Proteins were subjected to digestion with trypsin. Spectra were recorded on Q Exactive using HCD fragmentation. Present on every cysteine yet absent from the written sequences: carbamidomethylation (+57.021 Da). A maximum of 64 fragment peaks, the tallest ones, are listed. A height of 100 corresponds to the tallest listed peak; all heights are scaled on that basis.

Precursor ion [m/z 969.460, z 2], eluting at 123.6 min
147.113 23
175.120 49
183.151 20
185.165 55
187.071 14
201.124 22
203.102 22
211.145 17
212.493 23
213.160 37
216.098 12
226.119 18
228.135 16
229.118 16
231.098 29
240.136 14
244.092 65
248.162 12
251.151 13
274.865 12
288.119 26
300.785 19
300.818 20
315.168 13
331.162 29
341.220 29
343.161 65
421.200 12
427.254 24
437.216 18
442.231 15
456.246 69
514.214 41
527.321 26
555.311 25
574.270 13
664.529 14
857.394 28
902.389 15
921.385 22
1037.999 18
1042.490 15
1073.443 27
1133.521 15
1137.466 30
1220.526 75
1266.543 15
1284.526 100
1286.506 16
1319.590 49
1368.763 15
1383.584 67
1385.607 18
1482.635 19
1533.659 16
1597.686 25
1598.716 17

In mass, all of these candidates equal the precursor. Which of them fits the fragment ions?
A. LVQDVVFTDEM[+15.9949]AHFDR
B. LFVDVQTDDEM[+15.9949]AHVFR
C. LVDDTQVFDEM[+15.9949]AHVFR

Option A. The counts of b and y ions that match are 12 for A, 1 for B and 2 for C.

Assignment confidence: confident, 99%
Marked peaks: 1284.53: y(10), 1220.53: y(10)-CH4SO, 456.25: b(4), 1383.58: y(11), 343.16: internal VQD, 185.17: a(2), 175.12: y(1), 213.16: b(2), 1137.47: y(9), 341.22: b(3), 857.39: y(7)-CH4SO, 527.32: a(5), 1597.69: y(13), 555.31: b(5), 921.39: y(7), 437.22: y(3), 442.23: internal VQDV, 1266.54: y(10)-H2O, 574.27: y(4)